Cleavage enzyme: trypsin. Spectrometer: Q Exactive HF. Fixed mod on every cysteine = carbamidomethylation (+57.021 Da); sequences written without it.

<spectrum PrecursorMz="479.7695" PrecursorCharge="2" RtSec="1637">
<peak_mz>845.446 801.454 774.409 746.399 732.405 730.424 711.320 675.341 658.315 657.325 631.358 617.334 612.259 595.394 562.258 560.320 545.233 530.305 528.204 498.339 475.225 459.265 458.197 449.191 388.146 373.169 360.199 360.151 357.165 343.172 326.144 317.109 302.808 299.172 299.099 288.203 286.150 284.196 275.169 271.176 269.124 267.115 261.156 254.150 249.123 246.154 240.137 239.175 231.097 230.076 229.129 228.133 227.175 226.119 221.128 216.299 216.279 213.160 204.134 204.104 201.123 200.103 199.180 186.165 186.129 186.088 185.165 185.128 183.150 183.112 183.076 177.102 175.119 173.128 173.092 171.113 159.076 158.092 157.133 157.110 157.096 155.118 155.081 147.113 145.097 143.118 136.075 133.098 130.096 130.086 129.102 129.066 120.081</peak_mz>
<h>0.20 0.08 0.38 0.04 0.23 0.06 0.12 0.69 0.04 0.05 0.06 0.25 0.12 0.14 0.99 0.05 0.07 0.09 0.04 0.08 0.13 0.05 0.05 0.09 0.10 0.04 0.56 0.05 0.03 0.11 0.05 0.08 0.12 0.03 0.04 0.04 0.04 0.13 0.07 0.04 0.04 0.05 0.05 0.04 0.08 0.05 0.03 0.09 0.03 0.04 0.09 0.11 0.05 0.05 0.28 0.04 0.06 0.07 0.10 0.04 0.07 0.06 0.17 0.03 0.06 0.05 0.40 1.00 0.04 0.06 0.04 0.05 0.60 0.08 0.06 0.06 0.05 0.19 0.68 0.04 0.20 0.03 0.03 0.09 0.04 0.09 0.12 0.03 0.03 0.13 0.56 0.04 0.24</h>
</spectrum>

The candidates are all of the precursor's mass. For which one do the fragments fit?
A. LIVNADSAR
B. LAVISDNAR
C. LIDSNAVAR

Result: B, LAVISDNAR. b and y ions matched in the spectrum: 4 for A, 10 for B and 6 for C.

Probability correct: 0.99
What each peak is: b2+ (185.128); y5+ (562.258); y6+ (675.341); a2+ (157.133); y1+ (175.119); y3+ (360.199); internal-VI-CO (185.165); y7+ (774.409); y8+ (845.446); y1-NH3+ (158.092); y4+ (475.225); b3+ (284.196); y3-NH3+ (343.172); internal-SDNA (388.146); internal-AV-CO (143.118); y2-NH3+ (229.129); internal-IS-CO (173.128); internal-SDN (317.109); internal-VI (213.160); internal-IS (201.123); y5-NH3+ (545.233); internal-AV (171.113); internal-IS-H2O (183.112); y2+ (246.154); internal-NA (186.088); y6-H2O+ (657.325); y4-NH3+ (458.197); internal-DN (230.076); internal-SDN-H2O (299.099); y6-NH3+ (658.315)
Likely co-fragmented peptide: GVALSAGVQR, 2+, precursor 479.28. Ions: b2+ (157.096); b3+ (228.133); y4+ (459.265); y5+ (530.305); y6+ (617.334); y7+ (730.424); y8+ (801.454)